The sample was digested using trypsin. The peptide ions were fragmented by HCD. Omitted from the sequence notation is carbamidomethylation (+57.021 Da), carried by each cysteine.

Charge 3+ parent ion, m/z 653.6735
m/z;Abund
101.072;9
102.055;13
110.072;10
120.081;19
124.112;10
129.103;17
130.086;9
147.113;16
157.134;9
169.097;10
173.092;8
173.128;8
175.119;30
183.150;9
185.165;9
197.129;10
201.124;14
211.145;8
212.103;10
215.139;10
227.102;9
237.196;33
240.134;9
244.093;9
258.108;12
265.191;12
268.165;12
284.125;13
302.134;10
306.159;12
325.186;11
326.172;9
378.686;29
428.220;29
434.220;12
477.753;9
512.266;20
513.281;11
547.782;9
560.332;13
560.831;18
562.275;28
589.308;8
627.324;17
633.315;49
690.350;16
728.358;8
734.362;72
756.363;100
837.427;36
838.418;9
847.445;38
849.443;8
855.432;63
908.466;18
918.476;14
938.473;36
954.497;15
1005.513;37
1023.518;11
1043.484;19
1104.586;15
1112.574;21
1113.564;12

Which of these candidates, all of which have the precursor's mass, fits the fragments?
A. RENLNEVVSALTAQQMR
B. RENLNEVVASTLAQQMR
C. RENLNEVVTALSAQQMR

Which one? A, RENLNEVVSALTAQQMR. Match counts for b and y ions: 20 for A, 18 for B and 16 for C.

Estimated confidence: 0.99
Marked peaks: 175.12 is y1, 306.16 is y2, 434.22 is y3, 562.28 is y4, 633.32 is y5, 734.36 is y6, 847.45 is y7, 918.48 is y8, 1005.51 is y9, 1104.59 is y10, 837.43 is y15²⁺, 513.28 is b4, 627.32 is b5, 756.36 is b6, 378.69 is b6²⁺, 855.43 is b7, 428.22 is b7²⁺, 954.50 is b8, 477.75 is b8²⁺, 1112.57 is b10, 1023.52 is b9-H2O, 512.27 is b9-H2O²⁺, 547.78 is b10-H2O²⁺, 173.09 is int(TA), 197.13 is int(LT-H2O), 215.14 is int(LT), 244.09 is int(EN), 101.07 is imm(Q), 102.06 is imm(E)